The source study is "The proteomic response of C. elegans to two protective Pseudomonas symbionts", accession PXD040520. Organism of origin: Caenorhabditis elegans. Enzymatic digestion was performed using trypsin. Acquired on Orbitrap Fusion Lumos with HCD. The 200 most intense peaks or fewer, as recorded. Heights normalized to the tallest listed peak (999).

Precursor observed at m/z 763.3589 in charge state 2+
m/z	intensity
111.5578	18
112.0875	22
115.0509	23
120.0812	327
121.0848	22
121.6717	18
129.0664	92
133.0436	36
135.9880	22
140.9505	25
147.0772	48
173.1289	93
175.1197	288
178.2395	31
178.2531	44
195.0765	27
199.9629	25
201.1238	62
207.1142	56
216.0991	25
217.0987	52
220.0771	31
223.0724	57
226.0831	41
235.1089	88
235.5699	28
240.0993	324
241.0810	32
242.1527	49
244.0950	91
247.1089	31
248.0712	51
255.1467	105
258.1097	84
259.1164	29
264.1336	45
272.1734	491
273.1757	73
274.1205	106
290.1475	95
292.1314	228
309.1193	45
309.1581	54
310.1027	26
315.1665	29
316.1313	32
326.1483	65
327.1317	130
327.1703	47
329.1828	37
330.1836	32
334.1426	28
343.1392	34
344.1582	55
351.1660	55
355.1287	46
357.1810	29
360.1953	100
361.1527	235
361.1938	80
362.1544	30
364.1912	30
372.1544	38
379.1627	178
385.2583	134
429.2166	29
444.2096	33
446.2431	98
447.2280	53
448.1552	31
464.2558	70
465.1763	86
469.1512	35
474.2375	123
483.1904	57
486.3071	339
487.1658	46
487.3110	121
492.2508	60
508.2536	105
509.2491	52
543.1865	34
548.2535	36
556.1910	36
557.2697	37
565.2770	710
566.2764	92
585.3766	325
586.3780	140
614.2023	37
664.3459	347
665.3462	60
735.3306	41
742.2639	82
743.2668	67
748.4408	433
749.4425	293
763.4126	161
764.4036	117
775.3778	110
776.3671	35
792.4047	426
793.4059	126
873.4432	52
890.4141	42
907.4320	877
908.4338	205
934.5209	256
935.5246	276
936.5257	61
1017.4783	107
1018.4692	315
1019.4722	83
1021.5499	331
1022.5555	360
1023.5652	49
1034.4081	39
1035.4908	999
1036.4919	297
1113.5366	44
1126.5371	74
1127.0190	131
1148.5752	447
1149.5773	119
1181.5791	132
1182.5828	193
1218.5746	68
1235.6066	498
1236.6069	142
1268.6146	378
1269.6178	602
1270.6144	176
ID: EQSC[+57.0215]SWYVTIPR
Estimated confidence: 99%
Modified residues: carbamidomethylation on C4
Theoretical neutral mass: 1524.7031 Da
Share of listed intensity explained: 30%
Backbone bonds with an ion: 10 of 11
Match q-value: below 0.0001
From protein: CUB-like domain-containing protein (mbug-1, G5EC22)
Location: 56-67
Organism: Caenorhabditis elegans
Measured neutral mass: 1524.703 Da
Fragment ions:
Imm-R-NH3	112.0875
Imm-C(cam)	133.0436
y1	175.1197
b2-H2O	240.0993
b2-NH3	241.0810
y2-NH3	255.1467
b2	258.1097
y2	272.1734
y2 isotope	273.1757
b3-H2O	327.1317
internal YVT	364.1912
y3	385.2583
y4	486.3071
b4-H2O	487.1658
y4 isotope	487.3110
y5	585.3766
y5 isotope	586.3780
y6	748.4408
y6 isotope	749.4425
y7	934.5209
y7 isotope	935.5246
y7 2nd isotope	936.5257
y8	1021.5499
y8 isotope	1022.5555
y8 2nd isotope	1023.5652
y9	1181.5791
y10	1268.6146